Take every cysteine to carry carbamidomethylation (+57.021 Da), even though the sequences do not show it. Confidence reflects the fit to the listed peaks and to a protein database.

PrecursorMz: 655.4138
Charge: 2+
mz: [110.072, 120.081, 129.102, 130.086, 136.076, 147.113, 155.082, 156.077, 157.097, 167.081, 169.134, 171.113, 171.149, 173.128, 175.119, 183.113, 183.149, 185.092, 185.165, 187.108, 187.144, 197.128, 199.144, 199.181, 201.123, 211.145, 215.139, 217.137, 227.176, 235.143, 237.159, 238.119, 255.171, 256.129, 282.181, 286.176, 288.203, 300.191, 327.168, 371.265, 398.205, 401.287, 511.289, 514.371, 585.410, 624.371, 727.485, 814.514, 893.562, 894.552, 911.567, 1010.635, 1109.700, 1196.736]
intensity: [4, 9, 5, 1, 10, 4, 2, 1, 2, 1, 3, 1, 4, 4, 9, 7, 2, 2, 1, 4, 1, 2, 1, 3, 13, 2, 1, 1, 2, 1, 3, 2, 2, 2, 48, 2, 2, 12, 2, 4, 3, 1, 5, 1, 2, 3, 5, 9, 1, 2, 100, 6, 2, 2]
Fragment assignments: 157.097 is int PS-CO | 167.081 is int PS-H2O | 169.134 is int VP-CO | 171.149 is int VV-CO | 173.128 is a2 | 175.119 is y1 | 183.113 is b2-H2O | 185.092 is int PS | 187.108 is int SV | 197.128 is int VP | 199.144 is int VV | 199.181 is int LI-CO | 201.123 is b2 | 227.176 is int LI | 238.119 is int PSA-H2O | 256.129 is int PSA | 282.181 is b3-H2O | 286.176 is int SVV | 288.203 is y2 | 300.191 is b3 | 327.168 is int PSAA | 398.205 is int PSAAA | 401.287 is y3 | 511.289 is int PSAAAL | 514.371 is y4 | 585.410 is y5 | 727.485 is y7 | 814.514 is y8 | 893.562 is y9-H2O | 911.567 is y9 | 1010.635 is y10 | 1109.700 is y11 | 1196.736 is y12
Candidate: ISVVPSAAALIIR
Conf.: weak
Competing matches: ISVVPSAAALLIR - weak

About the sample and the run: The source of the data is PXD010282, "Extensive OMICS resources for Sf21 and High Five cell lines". Species listed for the study: Spodoptera frugiperda and Trichoplusia ni. Recorded for this sample: strain: Sf21; material: cells; extract: tryptic peptides, high pH reversed-phase prefractionated; method: MaxQuant Andromeda peak list, HCD FTMS. Cleavage enzyme: trypsin. The software merged each recognised isotope cluster into one peak at charge 1.